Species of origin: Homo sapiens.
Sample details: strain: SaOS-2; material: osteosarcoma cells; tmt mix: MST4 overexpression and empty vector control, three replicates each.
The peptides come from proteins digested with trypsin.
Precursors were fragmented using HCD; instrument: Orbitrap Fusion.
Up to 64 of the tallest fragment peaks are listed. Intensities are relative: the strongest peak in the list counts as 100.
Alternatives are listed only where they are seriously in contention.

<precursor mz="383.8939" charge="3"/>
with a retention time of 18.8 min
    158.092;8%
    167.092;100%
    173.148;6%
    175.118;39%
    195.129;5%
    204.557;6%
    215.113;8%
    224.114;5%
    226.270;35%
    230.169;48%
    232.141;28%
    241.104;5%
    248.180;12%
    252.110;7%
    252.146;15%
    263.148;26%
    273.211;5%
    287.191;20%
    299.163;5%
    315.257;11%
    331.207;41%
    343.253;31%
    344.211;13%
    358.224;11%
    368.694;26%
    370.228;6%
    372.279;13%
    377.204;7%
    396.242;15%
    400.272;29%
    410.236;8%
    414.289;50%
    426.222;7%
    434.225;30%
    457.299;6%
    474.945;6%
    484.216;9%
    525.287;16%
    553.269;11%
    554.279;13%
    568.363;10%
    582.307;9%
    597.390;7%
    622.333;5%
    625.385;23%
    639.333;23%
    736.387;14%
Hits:
1) [TMT6plex]-LAPGGH[Carbamidomethyl]VGR: highly likely
Formula: C47[13C]4H85N16[15N]O13
Precursor mass error: -1.6 ppm
Intensity explained: 52%
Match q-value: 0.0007
From protein: Large ribosomal subunit protein uL4 (RPL4, P36578)
Location: 240-248
Measured neutral mass: 1148.660 Da
Peak labels:
158.092: y1-NH3
175.118: y1
215.113: y2-NH3
224.114: internal-GH[Carbamidomethyl]-CO
230.169: cleaved tag
232.141: y2
252.110: internal-GH[Carbamidomethyl]
263.148: y4++
315.257: a1
331.207: y3
343.253: b1
368.694: y7++
410.236: b6++
414.289: b2
525.287: y4
568.363: b4
582.307: y5
597.390: a5
625.385: b5
639.333: y6
736.387: y7